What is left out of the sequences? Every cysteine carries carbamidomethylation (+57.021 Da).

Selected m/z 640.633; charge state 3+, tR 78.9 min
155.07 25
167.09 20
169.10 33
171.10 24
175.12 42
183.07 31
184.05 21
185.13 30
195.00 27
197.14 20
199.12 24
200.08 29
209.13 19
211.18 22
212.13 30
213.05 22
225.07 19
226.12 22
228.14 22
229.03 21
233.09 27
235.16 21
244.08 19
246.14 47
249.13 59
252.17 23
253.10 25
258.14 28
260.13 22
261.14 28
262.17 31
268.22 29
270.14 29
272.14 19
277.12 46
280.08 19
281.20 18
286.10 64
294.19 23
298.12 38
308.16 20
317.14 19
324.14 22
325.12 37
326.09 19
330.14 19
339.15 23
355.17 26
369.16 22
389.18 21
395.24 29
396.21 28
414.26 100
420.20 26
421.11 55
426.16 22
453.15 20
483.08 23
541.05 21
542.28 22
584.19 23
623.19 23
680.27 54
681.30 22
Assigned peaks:
* 260.13 = y2
* 420.20 = y3
* 680.27 = y5
* 389.18 = b3
* 541.05 = b8²⁺
* 258.14 = b2-H2O
* 681.30 = y5 isotope
Possible identities: {"M[Oxidation]KLYIYDHCPYCLK": "80%", "other": "20%"}

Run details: The sample was sourced from Escherichia coli. Digest: trypsin. The instrument used was Orbitrap Fusion Lumos. Fragment tolerance: 0.5 m/z.